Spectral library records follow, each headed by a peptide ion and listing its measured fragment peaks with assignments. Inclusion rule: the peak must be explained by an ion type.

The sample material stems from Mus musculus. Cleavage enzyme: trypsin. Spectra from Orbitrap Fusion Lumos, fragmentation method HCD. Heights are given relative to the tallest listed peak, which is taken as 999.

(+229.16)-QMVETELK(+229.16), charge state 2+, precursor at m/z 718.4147
mz=1078.602 height=417 ann=y7
mz=1060.557 height=209 ann=b7
mz=1032.563 height=41 ann=a7
mz=947.561 height=259 ann=y6
mz=947.471 height=538 ann=b6
mz=930.449 height=28 ann=b6-NH3
mz=929.461 height=73 ann=b6-H2O
mz=919.477 height=124 ann=a6
mz=848.494 height=421 ann=y5
mz=830.484 height=72 ann=y5-H2O
mz=818.429 height=239 ann=b5
mz=800.419 height=37 ann=b5-H2O
mz=790.434 height=53 ann=a5
mz=709.903 height=134 ann=p-NH3++
mz=709.411 height=82 ann=p-H2O++
mz=701.439 height=28 ann=y4-H2O
mz=618.403 height=159 ann=y3
mz=600.393 height=32 ann=y3-H2O
mz=588.339 height=357 ann=b3
mz=560.344 height=116 ann=a3
mz=489.360 height=363 ann=y2
mz=489.270 height=549 ann=b2
mz=461.275 height=175 ann=a2
mz=376.276 height=471 ann=y1
mz=358.229 height=681 ann=b1
mz=330.234 height=298 ann=a1
mz=230.170 height=999 ann=intact tag
Probability: 99%